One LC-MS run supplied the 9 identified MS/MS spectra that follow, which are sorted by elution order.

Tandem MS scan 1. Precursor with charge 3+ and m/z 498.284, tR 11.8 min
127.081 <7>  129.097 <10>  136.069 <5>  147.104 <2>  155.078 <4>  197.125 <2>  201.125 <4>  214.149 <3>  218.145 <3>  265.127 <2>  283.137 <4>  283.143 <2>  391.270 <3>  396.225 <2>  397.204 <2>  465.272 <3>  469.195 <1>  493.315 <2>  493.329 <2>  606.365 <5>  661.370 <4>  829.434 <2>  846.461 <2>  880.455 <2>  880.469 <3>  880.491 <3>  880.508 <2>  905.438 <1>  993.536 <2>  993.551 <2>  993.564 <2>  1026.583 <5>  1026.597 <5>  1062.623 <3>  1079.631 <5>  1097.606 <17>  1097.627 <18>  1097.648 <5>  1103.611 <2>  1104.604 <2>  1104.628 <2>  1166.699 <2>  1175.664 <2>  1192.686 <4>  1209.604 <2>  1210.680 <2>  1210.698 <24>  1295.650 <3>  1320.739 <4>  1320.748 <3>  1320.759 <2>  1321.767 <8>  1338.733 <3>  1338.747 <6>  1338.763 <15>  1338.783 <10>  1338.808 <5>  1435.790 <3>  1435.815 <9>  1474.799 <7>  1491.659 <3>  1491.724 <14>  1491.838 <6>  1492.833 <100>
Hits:
* GPQIAYVRDFKAK [99%]
Residues the ladder does not order: Y6-D9, F10-K11, A12-K13
Fragment assignments: 1492.833 precursor, 1210.698 y10, 1097.606 y9, 1435.815 y12, 1321.767 y11-NH3, 1338.747 y11, 1026.583 y8, 1079.631 y9-H2O, 1192.686 y10-H2O, 201.125 y2-NH3, 1320.739 y11-H2O, 155.078 b2, 661.370 y11-NH3 2+, 218.145 y2, 493.315 y4, 396.225 b4, 283.143 b3, 265.127 b3-H2O, 846.461 y7-NH3

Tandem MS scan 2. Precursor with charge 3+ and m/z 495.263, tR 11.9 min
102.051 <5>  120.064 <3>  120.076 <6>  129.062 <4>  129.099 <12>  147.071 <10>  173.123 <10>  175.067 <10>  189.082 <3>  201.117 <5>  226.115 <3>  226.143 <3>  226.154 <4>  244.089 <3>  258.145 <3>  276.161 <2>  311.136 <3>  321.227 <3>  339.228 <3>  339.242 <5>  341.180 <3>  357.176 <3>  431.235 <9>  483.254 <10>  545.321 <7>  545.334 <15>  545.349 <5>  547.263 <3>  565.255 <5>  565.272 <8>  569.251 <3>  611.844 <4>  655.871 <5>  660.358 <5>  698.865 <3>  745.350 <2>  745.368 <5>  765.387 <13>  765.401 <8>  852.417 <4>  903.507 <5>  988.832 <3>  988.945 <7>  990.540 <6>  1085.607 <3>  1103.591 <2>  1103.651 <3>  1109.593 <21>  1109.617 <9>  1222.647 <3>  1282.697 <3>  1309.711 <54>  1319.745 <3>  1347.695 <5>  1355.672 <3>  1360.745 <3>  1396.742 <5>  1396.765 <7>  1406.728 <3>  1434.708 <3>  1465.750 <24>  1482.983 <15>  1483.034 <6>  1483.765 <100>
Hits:
* SSSISSFKDPKIST [99%]
Residues the ladder does not order: S5-K8, P10-S13
Fragment assignments: 1483.765 precursor, 1309.711 y12, 1109.593 y10, 545.334 y5, 175.067 b2, 660.358 y6, 1347.695 b13-NH3, 339.242 internal PKI, 1396.742 y13, 611.844 y11 2+, 244.089 b3-H2O, 120.064 y1, 357.176 b4-H2O, 341.180 internal KDP, 1222.647 y11, 698.865 y13 2+, 189.082 y2-H2O

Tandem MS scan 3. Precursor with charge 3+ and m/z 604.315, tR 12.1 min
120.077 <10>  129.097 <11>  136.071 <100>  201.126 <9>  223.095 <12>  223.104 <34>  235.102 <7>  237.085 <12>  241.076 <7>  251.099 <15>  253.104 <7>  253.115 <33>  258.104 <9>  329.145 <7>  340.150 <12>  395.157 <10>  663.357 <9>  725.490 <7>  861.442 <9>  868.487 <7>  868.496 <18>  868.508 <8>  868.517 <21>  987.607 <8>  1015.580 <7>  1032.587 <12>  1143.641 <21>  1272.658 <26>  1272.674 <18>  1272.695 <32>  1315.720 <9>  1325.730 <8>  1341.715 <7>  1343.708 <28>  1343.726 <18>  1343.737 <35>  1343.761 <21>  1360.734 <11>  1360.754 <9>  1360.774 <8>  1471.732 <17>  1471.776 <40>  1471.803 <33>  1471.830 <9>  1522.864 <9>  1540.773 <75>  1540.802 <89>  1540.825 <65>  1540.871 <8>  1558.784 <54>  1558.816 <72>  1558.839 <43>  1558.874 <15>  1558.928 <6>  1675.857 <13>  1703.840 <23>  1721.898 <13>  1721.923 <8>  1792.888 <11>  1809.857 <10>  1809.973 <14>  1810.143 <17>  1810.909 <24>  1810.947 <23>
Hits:
* LANKRAVDFQEAQSYA [99%]
Residues the ladder does not order: L1-D8
Fragment assignments: 1540.773 b14-H2O, 1558.784 b14, 1471.776 b13, 253.115 y2, 1343.708 b12, 1810.909 precursor, 1703.840 b15-H2O, 1143.641 b10, 1272.674 b11, 868.496 b8, 1721.898 b15, 340.150 y3, 1315.720 a12, 861.442 b15 2+, 663.357 b12-H2O 2+, 1325.730 b12-H2O, 329.145 internal QEA, 1015.580 b9

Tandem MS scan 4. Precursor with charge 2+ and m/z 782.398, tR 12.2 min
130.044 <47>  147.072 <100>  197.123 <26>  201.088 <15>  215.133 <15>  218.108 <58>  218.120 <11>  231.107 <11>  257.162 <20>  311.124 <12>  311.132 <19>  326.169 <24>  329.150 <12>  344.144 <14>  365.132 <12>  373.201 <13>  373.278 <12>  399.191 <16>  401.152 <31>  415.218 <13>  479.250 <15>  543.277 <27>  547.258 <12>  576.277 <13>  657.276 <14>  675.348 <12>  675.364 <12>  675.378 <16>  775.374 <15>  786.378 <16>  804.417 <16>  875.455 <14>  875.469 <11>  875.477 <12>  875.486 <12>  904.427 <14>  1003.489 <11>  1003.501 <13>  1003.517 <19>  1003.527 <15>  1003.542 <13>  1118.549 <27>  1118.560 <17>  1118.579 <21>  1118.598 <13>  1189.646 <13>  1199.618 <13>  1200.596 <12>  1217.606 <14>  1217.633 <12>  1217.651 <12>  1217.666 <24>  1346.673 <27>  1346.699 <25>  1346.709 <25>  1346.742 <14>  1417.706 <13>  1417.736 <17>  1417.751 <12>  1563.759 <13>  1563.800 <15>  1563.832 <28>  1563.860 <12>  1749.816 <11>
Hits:
* LTEAQKGFQDVEAQ [99%]
Residues the ladder does not order: L1-T2, E3-A4, K6-F8
Fragment assignments: 147.072 y1, 218.108 y2, 543.277 b5, 1346.673 b12, 1118.549 b10, 197.123 b2-H2O, 326.169 b3-H2O, 1003.517 b9, 215.133 b2, 201.088 y2-NH3, 344.144 internal DVE, 1217.606 b11, 1199.618 b11-H2O, 1563.759 precursor, 415.218 b4, 1417.706 b13, 329.150 y3-H2O, 1200.596 b11-NH3, 1003.489 y9-H2O, 875.469 b8

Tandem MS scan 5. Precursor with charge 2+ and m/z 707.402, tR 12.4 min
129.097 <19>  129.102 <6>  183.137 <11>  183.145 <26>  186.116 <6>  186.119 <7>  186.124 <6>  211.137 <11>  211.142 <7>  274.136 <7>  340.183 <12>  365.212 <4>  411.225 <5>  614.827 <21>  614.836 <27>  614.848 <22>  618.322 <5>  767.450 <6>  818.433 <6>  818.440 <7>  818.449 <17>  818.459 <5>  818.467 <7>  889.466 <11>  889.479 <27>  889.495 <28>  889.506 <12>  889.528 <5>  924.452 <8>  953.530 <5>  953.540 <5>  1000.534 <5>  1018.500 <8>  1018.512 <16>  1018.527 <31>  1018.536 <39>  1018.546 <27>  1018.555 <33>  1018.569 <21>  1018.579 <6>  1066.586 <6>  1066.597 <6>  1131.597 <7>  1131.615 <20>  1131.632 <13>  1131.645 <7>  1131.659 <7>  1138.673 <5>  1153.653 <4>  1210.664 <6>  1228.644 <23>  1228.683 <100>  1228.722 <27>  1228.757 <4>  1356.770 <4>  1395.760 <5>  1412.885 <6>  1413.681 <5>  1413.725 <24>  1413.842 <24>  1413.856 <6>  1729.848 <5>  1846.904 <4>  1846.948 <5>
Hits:
* GKPIEASIRGELSG [90%]
Residues the ladder does not order: S7-I8, R9-G14
Fragment assignments: 889.479 y9, 1228.644 y12, 614.827 y12 2+, 1018.512 y10, 818.440 y8, 1131.597 y11, 1210.664 y12-H2O, 186.124 b2, 1000.534 y10-H2O, 618.322 y6, 1356.770 y13

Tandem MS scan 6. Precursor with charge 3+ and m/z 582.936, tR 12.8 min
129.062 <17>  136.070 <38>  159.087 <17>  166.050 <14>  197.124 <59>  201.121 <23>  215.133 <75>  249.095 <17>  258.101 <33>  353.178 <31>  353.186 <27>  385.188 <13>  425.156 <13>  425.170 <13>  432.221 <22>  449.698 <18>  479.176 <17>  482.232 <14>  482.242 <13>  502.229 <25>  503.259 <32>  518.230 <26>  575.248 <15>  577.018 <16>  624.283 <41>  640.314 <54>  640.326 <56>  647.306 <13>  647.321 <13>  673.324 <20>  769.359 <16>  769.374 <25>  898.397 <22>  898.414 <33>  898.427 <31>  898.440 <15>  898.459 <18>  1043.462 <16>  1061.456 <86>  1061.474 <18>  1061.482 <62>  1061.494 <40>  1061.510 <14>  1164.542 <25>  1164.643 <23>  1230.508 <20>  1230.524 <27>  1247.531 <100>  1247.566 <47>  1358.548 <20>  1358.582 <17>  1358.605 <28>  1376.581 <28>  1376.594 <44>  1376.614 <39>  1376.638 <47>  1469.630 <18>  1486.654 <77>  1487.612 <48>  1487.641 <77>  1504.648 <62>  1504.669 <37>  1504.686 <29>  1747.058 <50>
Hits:
* EIQEWYEEHAREQ [99%]
Residues the ladder does not order: E1-I2, R11-Q13
Fragment assignments: 1247.531 y9, 1061.456 y8, 1487.641 y11-H2O iso1, 1486.654 y11-H2O, 215.133 a2, 1504.648 y11, 640.314 y5, 1487.612 y11-NH3, 624.283 y9 2+, 258.101 y2-H2O, 503.259 y4, 353.178 b3-H2O, 1376.581 y10, 1230.524 y9-NH3, 432.221 y3, 898.397 y7, 449.698 y7 2+, 1358.582 y10-H2O, 1043.462 y8-H2O, 769.359 y6, 482.232 b4-H2O, 385.188 y6 2+

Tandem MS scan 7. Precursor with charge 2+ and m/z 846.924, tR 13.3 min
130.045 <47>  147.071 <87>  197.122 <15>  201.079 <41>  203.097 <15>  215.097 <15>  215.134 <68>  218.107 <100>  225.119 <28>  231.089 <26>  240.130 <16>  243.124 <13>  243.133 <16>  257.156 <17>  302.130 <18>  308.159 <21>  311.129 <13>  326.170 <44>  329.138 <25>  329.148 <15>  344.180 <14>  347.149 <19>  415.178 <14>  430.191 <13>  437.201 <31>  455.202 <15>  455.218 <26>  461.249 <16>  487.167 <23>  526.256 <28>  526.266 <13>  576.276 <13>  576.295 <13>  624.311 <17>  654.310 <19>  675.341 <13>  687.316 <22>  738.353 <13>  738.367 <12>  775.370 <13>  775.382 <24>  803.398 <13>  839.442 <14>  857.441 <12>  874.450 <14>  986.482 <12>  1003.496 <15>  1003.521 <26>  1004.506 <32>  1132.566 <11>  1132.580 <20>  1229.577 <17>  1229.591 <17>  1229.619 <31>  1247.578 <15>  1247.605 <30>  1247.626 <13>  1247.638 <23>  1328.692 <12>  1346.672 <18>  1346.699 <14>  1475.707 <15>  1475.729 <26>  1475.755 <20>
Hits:
* ELTEAQKGFQDVEAQ [99%]
Residues the ladder does not order: E1-L2, E4-G8
Fragment assignments: 218.107 y2, 147.071 y1, 215.134 a2, 130.045 y1-NH3, 326.170 b3-H2O, 201.079 y2-NH3, 1004.506 b9, 225.119 b2-H2O, 526.256 b5-H2O, 455.218 b4-H2O, 654.310 b6-H2O, 347.149 y3, 302.130 internal TEA, 1346.672 b12, 257.156 internal QK, 1229.577 b11-H2O, 624.311 b11 2+, 243.133 b2, 461.249 internal QKGF, 1247.578 b11, 329.148 y3-H2O, 1003.496 y9-H2O, 1475.707 b13, 415.178 internal DVEA, 344.180 b3, 839.442 b8-H2O, 738.353 b13 2+, 430.191 internal TEAQ, 675.341 y12 2+, 857.441 b8, 1328.692 b12-H2O, 986.482 b9-H2O, 1132.566 b10

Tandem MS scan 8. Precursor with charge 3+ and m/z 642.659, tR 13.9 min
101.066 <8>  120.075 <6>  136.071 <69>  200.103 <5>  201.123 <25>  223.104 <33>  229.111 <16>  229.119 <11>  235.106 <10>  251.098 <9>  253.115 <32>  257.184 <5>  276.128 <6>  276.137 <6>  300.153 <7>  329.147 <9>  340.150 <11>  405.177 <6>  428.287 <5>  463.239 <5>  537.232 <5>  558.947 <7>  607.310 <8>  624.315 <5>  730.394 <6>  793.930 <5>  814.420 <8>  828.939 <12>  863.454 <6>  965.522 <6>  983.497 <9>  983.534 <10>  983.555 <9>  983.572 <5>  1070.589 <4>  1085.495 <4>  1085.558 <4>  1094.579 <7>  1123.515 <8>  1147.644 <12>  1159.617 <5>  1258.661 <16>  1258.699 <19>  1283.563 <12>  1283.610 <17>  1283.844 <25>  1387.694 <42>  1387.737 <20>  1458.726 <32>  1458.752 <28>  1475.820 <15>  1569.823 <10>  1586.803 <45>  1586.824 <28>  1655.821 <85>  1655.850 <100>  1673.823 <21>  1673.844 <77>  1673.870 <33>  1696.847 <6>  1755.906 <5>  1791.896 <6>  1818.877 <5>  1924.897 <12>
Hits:
* DLANKRAVDFQEAQSYA [99%]
Residues the ladder does not order: D1-L2, N4-D9, F10-Q11, Y16-A17
Fragment assignments: 1655.821 b15-H2O, 1586.803 b14, 1387.694 b12, 1458.726 b13, 253.115 y2, 201.123 a2, 1673.823 b15, 1258.661 b11, 229.119 b2, 340.150 y3, 983.534 b9, 1569.823 b14-NH3, 235.106 y2-H2O, 329.147 internal QEA, 300.153 b3, 405.177 internal FQE, 965.522 b9-H2O, 793.930 b14 2+, 1818.877 b16-H2O

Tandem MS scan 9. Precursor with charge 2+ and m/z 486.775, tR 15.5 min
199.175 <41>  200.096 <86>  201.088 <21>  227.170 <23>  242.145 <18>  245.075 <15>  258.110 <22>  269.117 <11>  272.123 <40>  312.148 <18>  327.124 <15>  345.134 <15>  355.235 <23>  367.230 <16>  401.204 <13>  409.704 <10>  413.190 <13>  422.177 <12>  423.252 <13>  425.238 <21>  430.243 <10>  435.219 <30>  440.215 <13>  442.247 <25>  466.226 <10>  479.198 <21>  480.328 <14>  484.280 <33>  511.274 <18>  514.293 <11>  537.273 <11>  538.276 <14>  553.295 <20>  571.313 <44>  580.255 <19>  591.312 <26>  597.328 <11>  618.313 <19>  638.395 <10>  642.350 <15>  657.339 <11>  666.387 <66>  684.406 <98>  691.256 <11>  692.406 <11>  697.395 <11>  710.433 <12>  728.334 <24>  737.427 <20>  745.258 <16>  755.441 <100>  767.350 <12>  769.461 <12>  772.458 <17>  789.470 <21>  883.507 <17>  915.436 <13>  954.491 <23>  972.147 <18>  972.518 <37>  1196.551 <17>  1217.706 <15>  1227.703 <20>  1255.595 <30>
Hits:
* LLQESLAQA [99%]
Residues the ladder does not order: none
Fragment assignments: 755.441 b7, 684.406 b6, 666.387 b6-H2O, 571.313 b5, 199.175 a2, 272.123 y3-NH3, 484.280 b4, 227.170 b2, 355.235 b3, 258.110 internal QE, 201.088 y2-NH3, 553.295 b5-H2O, 737.427 b7-H2O, 618.313 y6, 883.507 b8, 401.204 internal ESLA

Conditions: The sample under study is from Homo sapiens. Experimental condition: run type: fraction series; strain: IHW09061; material: HLA-homozygous B lymphoblastoid cells; medium: RPMI with 15% fetal bovine serum and sodium pyruvate; extract: HLA-DQ-bound peptides (SPVL3 antibody affinity eluate); fraction: RP-HPLC fraction 19. Sample preparation did not include digestion with a protease. MS/MS acquired on TripleTOF 5600.